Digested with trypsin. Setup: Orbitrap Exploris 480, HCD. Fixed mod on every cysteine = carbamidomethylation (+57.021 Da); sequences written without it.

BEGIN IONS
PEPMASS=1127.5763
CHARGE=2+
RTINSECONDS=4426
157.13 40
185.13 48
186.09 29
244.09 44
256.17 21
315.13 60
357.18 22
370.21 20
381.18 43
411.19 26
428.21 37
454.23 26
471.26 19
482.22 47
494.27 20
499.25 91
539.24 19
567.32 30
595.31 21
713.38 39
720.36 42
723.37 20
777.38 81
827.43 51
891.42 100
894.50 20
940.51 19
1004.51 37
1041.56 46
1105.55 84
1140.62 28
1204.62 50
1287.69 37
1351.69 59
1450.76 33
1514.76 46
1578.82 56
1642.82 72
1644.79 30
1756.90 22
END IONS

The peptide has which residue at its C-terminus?
The residue is lysine (K).

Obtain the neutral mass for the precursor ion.
2253.138 Da, i.e. (m/z − 1.00728) × 2.

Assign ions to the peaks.
381.18 (y3 +M(ox)SK) | 494.27 (y4 +I) | 720.36 (y6 +PE) | 777.38 (y7 +G) | 891.42 (y8 +N) | 1004.51 (y9 +I) | 1105.55 (y10 +T) | 1204.62 (y11 +V) | 1351.69 (y12 +F) | 1514.76 (y13 +Y) | 1642.82 (y15 +GA) | 185.13 (b2 +AL) | 256.17 (b3 +A) | 370.21 (b4 +N) | 499.25 (b5 +E) | 713.38 (y7-64) | 827.43 (y8-64) | 940.51 (y9-64) | 1041.56 (y10-64) | 1140.62 (y11-64) | 1287.69 (y12-64) | 1450.76 (y13-64) | 1578.82 (y15-64) | 482.22 (b5-17) | 595.31 (b6-17) | 723.37 (b8-17) | 157.13 (a2) | 471.26 (a5) | 186.09 (int AN) | 244.09 (int NE) | 315.13 (int ANE) | 357.18 (int NEI) | 428.21 (int LANE)

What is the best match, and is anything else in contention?
ALANEIGAYFVTINGPEIM(ox)SK (confident)

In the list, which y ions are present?
y3, y4, y6, y7, y8, y9, y10, y11, y12, y13 and y15.

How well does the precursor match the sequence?
Calculated m/z 1127.5748 implies an error of +1.3 ppm.